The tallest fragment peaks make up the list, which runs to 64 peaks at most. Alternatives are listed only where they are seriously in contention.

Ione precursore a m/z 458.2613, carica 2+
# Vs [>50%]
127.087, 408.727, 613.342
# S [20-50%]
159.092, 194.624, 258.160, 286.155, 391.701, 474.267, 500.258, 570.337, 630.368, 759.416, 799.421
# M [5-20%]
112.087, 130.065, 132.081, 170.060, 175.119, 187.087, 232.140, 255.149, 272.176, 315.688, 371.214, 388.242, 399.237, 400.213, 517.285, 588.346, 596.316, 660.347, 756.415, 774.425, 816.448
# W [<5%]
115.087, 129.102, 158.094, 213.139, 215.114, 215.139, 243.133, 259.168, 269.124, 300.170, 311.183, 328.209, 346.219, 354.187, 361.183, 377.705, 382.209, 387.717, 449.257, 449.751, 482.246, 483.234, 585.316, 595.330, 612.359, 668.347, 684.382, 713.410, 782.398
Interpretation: VWLERGR
Confidence in the match: very strong, 99%
PTMs: none; Formula: C41H66N14O10; Error: -0.6 ppm; Explained intensity: 62%; Cleavages seen: 6 of 6; Measured neutral mass: 914.508 Da
What each peak is:
175.119 → y1
232.140 → y2
388.242 → y3
517.285 → y4
630.368 → y5
315.688 → y5^2
816.448 → y6
408.727 → y6^2
286.155 → b2
399.237 → b3
684.382 → b5
158.094 → y1-NH3
215.114 → y2-NH3
371.214 → y3-NH3
500.258 → y4-NH3
612.359 → y5-H2O
613.342 → y5-NH3
799.421 → y6-NH3
400.213 → y6-NH3^2
258.160 → a2
449.257 → precursor-H2O^2
449.751 → precursor-NH3^2
215.139 → internal LE-CO
243.133 → internal LE
272.176 → internal WL-CO
300.170 → internal WL
585.316 → internal WLER
112.087 → imm R-NH3
159.092 → imm W

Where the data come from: Experimental condition: run type: standard. Acquired with HCD fragmentation. Material: synthetic peptides.